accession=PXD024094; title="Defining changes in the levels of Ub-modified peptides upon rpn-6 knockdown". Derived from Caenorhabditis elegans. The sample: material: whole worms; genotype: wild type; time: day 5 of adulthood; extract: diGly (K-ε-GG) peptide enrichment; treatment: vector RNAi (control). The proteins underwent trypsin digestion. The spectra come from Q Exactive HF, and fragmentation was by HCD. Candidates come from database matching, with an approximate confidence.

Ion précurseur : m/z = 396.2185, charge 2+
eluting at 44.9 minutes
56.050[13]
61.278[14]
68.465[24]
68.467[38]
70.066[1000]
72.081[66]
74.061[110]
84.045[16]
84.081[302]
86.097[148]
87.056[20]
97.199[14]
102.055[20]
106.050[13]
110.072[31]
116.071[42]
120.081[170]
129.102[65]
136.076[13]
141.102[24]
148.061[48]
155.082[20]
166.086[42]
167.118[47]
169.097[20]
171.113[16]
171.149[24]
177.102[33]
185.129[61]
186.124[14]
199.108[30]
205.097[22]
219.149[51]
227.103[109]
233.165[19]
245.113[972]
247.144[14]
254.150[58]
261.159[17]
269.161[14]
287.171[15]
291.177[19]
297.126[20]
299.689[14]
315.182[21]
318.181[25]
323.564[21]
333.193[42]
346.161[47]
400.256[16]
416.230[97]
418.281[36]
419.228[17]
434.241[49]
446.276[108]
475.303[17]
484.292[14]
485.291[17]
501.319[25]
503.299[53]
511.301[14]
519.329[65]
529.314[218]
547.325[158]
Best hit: KGFLTPE
Probability: 0.95
Other candidates: none found
Modifications: none; Elemental formula: C37H58N8O11; Monoisotopic mass: 790.4225 Da; Cleavages seen: 5 of 6; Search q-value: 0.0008; Measured neutral mass: 790.422 Da; Specificity: one end was not made by the enzyme
Peak annotations:
mz,ion
70.07,immonium P
245.11,y2
84.08,immonium K-NH3
529.31,b5-H2O
120.08,immonium F
547.33,b5
86.10,immonium L/I
74.06,immonium T
227.10,y2-H2O
446.28,b4
519.33,a5
148.06,y1
346.16,y3
333.19,b3
418.28,a4
177.10,GF-CO internal
199.11,TP internal
318.18,GFL internal
205.10,GF internal
315.18,b3-H2O
102.06,immonium E
169.10,b2-NH3
233.17,FL-CO internal
261.16,FL internal
419.23,GFLT internal
171.11,TP-CO internal
84.05,immonium E-H2O
186.12,b2